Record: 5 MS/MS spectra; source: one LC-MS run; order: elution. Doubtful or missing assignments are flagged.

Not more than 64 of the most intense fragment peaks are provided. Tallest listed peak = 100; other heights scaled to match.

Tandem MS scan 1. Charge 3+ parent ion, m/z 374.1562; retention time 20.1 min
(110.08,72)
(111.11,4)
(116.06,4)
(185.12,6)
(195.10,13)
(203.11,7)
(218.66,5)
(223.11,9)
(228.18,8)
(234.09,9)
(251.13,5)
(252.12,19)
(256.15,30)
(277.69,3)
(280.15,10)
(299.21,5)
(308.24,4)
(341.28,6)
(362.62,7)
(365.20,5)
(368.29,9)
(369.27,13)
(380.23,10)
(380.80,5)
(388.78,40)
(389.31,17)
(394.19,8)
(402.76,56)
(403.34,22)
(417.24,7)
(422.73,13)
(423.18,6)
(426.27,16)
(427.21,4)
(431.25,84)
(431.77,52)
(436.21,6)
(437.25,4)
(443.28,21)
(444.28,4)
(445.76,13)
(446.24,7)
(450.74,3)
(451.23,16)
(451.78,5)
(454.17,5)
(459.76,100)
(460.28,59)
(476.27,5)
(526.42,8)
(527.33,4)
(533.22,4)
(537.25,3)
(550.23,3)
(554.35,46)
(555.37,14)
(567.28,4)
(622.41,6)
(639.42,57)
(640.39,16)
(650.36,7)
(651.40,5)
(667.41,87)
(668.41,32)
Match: not identified
Observed mass: 1119.447 Da

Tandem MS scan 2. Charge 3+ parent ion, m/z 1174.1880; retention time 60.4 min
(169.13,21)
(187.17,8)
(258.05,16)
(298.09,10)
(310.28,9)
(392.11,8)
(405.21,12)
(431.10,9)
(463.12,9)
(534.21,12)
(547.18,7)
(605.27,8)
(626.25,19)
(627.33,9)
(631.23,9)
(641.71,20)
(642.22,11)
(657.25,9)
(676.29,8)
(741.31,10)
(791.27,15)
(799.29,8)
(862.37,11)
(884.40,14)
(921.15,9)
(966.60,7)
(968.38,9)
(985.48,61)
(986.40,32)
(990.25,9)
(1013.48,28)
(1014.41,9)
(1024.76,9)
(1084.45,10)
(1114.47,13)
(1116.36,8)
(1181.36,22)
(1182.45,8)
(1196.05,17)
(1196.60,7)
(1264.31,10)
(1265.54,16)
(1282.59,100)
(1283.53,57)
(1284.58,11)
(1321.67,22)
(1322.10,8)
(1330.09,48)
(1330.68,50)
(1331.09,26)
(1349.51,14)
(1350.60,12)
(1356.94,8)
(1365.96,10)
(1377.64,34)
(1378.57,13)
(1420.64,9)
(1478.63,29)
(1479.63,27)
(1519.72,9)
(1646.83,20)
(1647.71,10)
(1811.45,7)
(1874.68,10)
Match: GEAM(ox)EDAAAPGDDRGGTQEPAPVPAEPFDNTTYK
Conf.: 90%
Precursor mass error: +1.4 ppm; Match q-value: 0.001; Observed mass: 3519.542 Da
Ion assignments: 310.28 = y(2) +YK, 626.25 = y(5) +NTT, 741.31 = y(6) +D, 985.48 = y(8) +PF, 1114.47 = y(9) +E, 1282.59 = y(11) +PA, 641.71 = y(11)^2, 1478.63 = y(13) +PV, 1646.83 = y(15) +PA, 1196.05 = y(22)^2, 1330.09 = y(25)^2 +PGD, 1365.96 = y(26)^2 +A, 187.17 = b(2) +GE, 258.05 = b(3) +A, 405.21 = b(4) +M(ox), 534.21 = b(5) +E, 791.27 = b(8) +DAA, 862.37 = b(9) +A, 1874.68 = b(19), 968.38 = y(8)-17, 1265.54 = y(11)-17, 1322.10 = y(25)-17^2, 169.13 = b(2)-18, 631.23 = b(6)-18, 627.33 = y(5) isotope, 1283.53 = y(11) isotope, 1479.63 = y(13) isotope, 1647.71 = y(15) isotope

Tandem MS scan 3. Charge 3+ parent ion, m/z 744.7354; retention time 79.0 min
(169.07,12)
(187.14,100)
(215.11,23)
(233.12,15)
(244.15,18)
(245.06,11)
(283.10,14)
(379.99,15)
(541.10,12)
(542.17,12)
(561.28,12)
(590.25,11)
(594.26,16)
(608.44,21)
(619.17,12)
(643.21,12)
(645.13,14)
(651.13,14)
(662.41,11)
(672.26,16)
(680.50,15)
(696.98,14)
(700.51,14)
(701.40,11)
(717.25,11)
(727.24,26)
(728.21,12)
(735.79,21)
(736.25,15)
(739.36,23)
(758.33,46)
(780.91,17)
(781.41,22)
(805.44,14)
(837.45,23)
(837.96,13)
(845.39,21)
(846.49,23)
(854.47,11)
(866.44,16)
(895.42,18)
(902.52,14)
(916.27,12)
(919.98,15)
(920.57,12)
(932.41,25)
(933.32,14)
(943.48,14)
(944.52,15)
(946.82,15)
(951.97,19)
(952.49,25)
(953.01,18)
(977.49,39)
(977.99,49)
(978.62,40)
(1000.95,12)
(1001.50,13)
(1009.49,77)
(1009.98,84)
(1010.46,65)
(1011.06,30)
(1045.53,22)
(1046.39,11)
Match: SVGMIAGGTGITPMLQVIRAIM(ox)
Conf.: 55%
Alternatives: SVGMIAGGTGITPM(ox)LQVIRAIM - 25%
The site of the modification is ambiguous.
Observed mass: 2231.184 Da
Ion assignments (first sequence): 619.17 = y(5), 846.49 = y(7) +QV, 645.13 = y(11)^2, 780.91 = y(14)^2 +TGI, 837.45 = y(16)^2 +GG, 187.14 = b(2) +SV, 244.15 = b(3) +G, 944.52 = b(11), 1045.53 = b(12) +T, 758.33 = b(16)^2, 977.99 = b(20)^2, 700.51 = y(6)-18, 169.07 = b(2)-18, 1046.39 = b(12) isotope

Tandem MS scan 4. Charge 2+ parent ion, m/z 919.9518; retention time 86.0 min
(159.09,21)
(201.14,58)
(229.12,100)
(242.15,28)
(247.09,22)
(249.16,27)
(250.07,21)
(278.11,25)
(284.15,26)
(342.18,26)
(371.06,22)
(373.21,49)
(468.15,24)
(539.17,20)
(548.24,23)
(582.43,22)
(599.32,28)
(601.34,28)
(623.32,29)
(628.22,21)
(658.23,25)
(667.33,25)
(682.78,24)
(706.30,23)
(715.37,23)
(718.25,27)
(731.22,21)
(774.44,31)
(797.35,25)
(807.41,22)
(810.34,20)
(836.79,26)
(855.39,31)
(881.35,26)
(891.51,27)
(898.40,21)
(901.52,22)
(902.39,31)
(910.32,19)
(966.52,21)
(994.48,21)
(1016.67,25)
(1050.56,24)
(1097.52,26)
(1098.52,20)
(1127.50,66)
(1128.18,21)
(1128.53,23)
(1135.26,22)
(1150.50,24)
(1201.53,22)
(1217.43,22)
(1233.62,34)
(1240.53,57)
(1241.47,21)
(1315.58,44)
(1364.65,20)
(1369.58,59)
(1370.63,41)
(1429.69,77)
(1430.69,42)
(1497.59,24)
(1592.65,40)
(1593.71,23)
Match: VELQELNDRFANYID
Conf.: 99%
Precursor mass error: +2.4 ppm; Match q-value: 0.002; Observed mass: 1837.889 Da
Ion assignments: 247.09 = y(2) +ID, 898.40 = y(7), 1127.50 = y(9) +ND, 1240.53 = y(10) +L, 1369.58 = y(11) +E, 1497.59 = y(12) +Q, 229.12 = b(2) +VE, 342.18 = b(3) +L, 599.32 = b(5) +QE, 1097.52 = b(9), 1315.58 = b(11) +FA, 1429.69 = b(12) +N, 715.37 = b(12)^2, 1592.65 = b(13) +Y, 881.35 = y(7)-17, 201.14 = a(2), 1098.52 = b(9) isotope, 1241.47 = y(10) isotope, 1370.63 = y(11) isotope, 1430.69 = b(12) isotope

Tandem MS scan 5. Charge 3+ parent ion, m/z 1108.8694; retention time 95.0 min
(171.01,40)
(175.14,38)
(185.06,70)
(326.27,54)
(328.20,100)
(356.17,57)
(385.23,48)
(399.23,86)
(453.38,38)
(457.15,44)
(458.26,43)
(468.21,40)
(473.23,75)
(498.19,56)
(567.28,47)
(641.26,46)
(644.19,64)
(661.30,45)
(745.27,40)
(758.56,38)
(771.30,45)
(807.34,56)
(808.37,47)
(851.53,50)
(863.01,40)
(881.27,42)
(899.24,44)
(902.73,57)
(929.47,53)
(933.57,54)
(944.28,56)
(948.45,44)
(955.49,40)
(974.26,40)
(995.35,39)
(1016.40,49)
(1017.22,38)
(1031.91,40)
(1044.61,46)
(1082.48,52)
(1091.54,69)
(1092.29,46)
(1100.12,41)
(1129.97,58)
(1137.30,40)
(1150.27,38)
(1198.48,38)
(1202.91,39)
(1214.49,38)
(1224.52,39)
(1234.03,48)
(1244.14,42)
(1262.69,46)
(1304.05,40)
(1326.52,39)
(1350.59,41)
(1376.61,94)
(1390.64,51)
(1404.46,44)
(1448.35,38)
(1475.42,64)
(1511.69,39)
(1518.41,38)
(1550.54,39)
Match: no confident match
Observed mass: 3323.586 Da

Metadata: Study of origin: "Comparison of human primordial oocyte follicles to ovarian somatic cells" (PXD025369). The biological source of the sample is Homo sapiens. Sample conditions: clinical group: ovarian surgery patients. Cleaved with trypsin. Instrument used: Orbitrap Eclipse. Fragmentation used: HCD. Fragment masses are of low resolution, good to about 0.5 m/z.